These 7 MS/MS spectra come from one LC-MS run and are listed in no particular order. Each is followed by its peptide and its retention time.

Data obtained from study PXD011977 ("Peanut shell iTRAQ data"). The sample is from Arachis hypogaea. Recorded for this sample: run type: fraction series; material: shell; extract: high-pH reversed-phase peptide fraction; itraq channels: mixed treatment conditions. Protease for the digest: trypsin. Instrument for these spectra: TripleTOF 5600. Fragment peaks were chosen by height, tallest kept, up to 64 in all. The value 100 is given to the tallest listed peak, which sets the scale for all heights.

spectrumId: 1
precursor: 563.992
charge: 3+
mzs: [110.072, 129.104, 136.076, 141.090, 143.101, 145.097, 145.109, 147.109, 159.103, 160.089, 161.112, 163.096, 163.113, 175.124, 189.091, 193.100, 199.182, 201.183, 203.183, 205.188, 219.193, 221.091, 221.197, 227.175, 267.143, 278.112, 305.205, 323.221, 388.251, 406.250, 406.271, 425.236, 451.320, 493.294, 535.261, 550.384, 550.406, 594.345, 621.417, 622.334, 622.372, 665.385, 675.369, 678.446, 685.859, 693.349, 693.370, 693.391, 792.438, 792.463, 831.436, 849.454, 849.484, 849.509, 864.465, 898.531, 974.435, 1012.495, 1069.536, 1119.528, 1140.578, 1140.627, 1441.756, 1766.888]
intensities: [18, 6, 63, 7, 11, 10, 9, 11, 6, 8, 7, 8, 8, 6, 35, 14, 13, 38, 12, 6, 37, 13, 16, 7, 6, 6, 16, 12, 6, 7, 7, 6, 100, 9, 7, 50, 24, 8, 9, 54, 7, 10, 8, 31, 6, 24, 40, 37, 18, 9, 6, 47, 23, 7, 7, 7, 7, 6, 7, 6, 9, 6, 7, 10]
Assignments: y1 (451.320), y2 (550.384), y3 (621.417), y4 (678.446), y6 (898.531), b2 (493.294), b3 (622.334), b4 (693.370), b5 (792.438), b6 (849.454), b8 (1069.536), b9 (1140.578), b4-H2O (675.369), b6-H2O (831.436), a3 (594.345), internal GY (221.091), internal GYG (278.112), immonium Y (136.076)
Likeliest peptide: [iTRAQ8plex]-TSEAVGYGAVK[iTRAQ8plex] (confident)
Elution time: 10.2 minutes

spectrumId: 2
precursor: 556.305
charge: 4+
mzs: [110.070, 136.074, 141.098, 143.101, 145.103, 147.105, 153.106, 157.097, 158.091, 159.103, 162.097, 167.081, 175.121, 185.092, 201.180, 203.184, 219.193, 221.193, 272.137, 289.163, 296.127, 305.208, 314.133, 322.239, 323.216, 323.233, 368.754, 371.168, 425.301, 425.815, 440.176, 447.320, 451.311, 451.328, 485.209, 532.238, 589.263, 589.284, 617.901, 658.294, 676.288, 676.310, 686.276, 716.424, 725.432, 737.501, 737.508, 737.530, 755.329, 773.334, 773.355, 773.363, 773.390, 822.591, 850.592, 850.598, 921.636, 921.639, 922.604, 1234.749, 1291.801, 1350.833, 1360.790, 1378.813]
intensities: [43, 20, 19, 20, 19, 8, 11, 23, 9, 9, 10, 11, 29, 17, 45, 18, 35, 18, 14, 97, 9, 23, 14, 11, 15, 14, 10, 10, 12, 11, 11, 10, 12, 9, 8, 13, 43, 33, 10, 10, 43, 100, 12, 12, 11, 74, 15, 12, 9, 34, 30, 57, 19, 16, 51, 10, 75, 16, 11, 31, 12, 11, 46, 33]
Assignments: y1 (175.121), y2 (289.163), y5 (532.238), y6 (589.263), y7 (676.310), y8 (773.355), b1 (737.508), b2 (850.598), b3 (921.636), b6 (1234.749), b7 (1291.801), b8 (1378.813), b9++ (725.432), y1-NH3 (158.091), y2-NH3 (272.137), y7-H2O (658.294), y8-H2O (755.329), b8-H2O (1360.790), b9-H2O++ (716.424), a2 (822.591), internal PS-CO (157.097), internal PS-H2O (167.081), internal PS (185.092), internal PTD-H2O (296.127), internal PTD (314.133)
Likeliest peptide: [iTRAQ8plex]-K[iTRAQ8plex]IAPTDGSAPSGGADNR (confident)
Elution time: 4.7 minutes

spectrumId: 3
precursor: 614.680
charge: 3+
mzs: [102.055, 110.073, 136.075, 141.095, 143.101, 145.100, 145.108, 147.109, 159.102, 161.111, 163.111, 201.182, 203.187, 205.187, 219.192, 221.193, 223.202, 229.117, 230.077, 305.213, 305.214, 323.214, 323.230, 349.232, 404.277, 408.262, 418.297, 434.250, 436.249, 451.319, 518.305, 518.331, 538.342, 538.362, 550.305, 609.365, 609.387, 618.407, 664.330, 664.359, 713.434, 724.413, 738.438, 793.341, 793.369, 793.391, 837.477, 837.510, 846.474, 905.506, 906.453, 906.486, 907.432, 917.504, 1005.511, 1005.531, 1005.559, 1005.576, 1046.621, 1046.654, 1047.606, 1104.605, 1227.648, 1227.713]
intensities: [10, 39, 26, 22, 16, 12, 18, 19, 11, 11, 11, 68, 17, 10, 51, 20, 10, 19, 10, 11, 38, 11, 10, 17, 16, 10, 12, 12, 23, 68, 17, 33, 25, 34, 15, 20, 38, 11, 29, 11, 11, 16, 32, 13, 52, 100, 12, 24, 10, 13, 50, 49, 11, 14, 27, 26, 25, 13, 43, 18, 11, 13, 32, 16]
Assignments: y1 (451.319), y2 (538.342), y3 (609.387), y4 (738.438), y5 (837.510), b1 (436.249), b2 (550.305), b3 (664.330), b4 (793.391), b5 (906.453), b6 (1005.531), b7 (1104.605), a1 (408.262), immonium E (102.055), tag ion (305.213)
Likeliest peptide: [iTRAQ8plex]-MNNELVVEASK[iTRAQ8plex] (confident)
Elution time: 16.0 minutes

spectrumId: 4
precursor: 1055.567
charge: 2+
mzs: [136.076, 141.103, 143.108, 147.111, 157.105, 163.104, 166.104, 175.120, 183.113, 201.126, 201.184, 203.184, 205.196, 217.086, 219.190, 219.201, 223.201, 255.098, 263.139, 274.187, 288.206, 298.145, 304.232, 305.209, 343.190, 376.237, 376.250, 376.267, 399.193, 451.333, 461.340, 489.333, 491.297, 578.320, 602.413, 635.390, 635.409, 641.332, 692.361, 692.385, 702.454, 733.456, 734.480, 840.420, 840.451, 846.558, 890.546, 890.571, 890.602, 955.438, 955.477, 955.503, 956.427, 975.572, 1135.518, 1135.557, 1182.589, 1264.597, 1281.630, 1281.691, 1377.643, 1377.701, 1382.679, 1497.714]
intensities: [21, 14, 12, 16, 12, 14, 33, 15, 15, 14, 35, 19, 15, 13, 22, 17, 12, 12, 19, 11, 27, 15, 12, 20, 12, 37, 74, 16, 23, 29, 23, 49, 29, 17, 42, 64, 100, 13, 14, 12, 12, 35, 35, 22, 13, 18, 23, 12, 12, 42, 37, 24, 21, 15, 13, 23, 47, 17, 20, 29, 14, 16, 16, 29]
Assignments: y1 (175.120), y2 (288.206), y6 (692.361), y10 (1135.557), y11 (1264.597), y12 (1377.643), b1 (376.250), b2 (489.333), b3 (602.413), b4 (733.456), b5 (846.558), b6 (975.572), a2 (461.340)
Likeliest peptide: [iTRAQ8plex]-ALIMIEAWGESTSELR (confident)
Elution time: 58.5 minutes

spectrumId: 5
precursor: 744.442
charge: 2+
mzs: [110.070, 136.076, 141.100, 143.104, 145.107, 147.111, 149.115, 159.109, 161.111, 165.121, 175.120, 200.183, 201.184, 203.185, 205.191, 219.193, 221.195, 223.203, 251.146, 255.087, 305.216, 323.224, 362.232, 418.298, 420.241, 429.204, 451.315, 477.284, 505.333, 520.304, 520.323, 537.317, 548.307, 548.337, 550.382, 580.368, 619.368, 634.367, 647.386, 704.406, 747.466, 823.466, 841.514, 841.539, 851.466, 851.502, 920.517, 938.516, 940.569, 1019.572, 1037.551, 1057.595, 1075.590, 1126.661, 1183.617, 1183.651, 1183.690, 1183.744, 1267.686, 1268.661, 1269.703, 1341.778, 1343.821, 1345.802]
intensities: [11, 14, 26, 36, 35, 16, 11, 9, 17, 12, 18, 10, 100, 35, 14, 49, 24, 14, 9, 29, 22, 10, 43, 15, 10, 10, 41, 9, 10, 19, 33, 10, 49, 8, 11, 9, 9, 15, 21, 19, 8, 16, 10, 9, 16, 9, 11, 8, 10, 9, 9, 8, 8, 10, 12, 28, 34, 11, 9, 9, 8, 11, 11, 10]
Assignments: y1 (451.315), y2 (550.382), y5 (841.514), y6 (940.569), y7 (1126.661), b1 (362.232), b2 (548.307), b3 (647.386), b4 (704.406), b5 (851.466), b6 (938.516), b7-H2O (1019.572), a2 (520.323)
Likeliest peptide: [iTRAQ8plex]-GWVGFSVK[iTRAQ8plex] (confident)
Elution time: 23.7 minutes

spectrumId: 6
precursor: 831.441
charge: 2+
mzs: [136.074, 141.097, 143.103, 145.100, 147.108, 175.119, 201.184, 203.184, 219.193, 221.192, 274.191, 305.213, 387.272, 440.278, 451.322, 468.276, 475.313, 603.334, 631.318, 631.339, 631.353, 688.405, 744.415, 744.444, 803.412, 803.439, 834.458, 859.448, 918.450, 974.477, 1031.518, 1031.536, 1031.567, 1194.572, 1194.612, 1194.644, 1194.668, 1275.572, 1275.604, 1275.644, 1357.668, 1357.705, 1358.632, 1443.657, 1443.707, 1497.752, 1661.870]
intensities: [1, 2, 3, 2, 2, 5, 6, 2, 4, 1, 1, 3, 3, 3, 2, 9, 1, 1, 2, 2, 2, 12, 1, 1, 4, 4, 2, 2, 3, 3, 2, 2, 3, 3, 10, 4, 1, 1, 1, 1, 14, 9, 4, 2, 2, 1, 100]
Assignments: y1 (175.119), y2 (274.191), y3 (387.272), y6 (688.405), y8 (918.450), y9 (1031.536), y10 (1194.612), b1 (468.276), b2 (631.339), b3 (744.415), b4 (859.448), b5 (974.477), b8 (1275.604), a1 (440.278), parent (1661.870), immonium Y (136.074), tag ion (305.213)
Likeliest peptide: [iTRAQ8plex]-YYLDDTAEIVR (confident)
Elution time: 25.0 minutes

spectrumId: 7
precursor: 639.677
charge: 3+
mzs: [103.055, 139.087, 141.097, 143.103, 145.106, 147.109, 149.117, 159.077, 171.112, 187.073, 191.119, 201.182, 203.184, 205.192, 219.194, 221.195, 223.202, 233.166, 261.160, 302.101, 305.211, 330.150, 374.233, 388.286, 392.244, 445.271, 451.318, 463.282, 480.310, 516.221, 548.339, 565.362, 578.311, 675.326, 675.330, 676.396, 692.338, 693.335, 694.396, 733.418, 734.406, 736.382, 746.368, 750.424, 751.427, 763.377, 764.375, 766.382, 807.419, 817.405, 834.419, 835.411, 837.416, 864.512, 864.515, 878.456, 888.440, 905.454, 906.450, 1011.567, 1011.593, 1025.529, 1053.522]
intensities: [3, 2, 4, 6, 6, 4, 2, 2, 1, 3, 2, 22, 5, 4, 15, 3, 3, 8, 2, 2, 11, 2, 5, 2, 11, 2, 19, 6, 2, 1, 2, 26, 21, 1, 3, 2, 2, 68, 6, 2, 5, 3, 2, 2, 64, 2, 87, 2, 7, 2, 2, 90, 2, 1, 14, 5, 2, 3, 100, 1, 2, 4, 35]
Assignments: y1 (451.318), y2 (565.362), y3 (694.396), y4 (751.427), y5 (864.512), y6 (1011.567), b1 (392.244), b2 (463.282), b3 (578.311), b4 (693.335), b5 (764.375), b6 (835.411), b7 (906.450), b8 (1053.522), y2-NH3 (548.339), y3-H2O (676.396), y4-H2O (733.418), y4-NH3 (734.406), b2-H2O (445.271), b4-H2O (675.326), b5-H2O (746.368), b6-H2O (817.405), b7-H2O (888.440), a5 (736.382), a6 (807.419), a7 (878.456), internal AD-CO (159.077), internal IG (171.112), internal AD (187.073), internal FI-CO (233.166), internal FI (261.160), internal ADD (302.101), tag ion (305.211)
Likeliest peptide: [iTRAQ8plex]-SADDAAAFIGENK[iTRAQ8plex] (confident)
Elution time: 18.7 minutes